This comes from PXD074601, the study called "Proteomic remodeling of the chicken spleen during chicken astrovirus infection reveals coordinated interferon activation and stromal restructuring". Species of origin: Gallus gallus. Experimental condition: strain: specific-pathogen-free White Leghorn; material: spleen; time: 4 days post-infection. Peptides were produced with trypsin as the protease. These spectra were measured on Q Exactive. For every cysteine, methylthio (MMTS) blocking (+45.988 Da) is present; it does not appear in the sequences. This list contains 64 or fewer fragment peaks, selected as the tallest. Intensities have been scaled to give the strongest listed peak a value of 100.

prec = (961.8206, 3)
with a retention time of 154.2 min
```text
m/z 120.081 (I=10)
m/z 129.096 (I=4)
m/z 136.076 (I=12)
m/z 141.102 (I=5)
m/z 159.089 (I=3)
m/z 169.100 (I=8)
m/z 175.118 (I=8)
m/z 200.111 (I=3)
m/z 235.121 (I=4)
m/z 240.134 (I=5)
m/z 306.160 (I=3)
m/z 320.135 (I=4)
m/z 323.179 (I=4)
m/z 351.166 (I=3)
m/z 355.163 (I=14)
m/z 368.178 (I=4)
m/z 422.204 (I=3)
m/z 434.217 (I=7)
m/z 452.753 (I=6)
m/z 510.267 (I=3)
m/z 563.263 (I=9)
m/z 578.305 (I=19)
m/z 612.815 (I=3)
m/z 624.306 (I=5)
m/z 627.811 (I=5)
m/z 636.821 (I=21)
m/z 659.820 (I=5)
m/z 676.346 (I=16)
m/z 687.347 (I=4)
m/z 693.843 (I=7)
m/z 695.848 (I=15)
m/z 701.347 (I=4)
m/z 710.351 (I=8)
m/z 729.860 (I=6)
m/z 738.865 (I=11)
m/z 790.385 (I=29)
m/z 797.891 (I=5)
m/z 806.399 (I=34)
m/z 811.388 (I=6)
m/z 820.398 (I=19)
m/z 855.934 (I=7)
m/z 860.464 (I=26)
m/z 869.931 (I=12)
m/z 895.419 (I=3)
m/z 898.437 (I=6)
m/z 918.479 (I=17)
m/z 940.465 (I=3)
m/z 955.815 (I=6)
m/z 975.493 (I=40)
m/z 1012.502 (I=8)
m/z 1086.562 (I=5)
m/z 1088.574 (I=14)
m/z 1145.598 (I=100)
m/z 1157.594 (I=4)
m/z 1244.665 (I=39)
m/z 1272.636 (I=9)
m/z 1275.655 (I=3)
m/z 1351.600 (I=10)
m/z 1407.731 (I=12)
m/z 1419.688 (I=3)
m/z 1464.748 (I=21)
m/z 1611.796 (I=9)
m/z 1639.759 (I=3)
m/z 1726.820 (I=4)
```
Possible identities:
#1 [Gln->pyro-Glu]-QAAPARPDKPAADFGYVGIDAILEQMR - confident, 99%
Modifications: cyclisation to pyroglutamate on the N-terminus
Observed mass: 2882.440 Da
Assignments:
ion	m/z
imm(F)	120.08
imm(Y)	136.08
y1	175.12
internal-AAP	240.13
y2	306.16
b4	351.17
internal-PAAD	355.16
b5	422.20
y3	434.22
y4	563.26
b6	578.31
b13-H2O²⁺	627.81
b13²⁺	636.82
y5	676.35
y12-NH3²⁺	695.85
b14-H2O²⁺	701.35
b14²⁺	710.35
b15-H2O²⁺	729.86
b15²⁺	738.87
b8	790.39
y14-NH3²⁺	797.89
b16-H2O²⁺	811.39
b16²⁺	820.40
y7	860.46
b17²⁺	869.93
b18²⁺	898.44
b9	918.48
parent-H2O³⁺	955.82
y8	975.49
b20²⁺	1012.50
b11	1086.56
y9	1088.57
y10	1145.60
b12	1157.59
y11	1244.67
b13	1272.64
y12	1407.73
b14	1419.69
y13	1464.75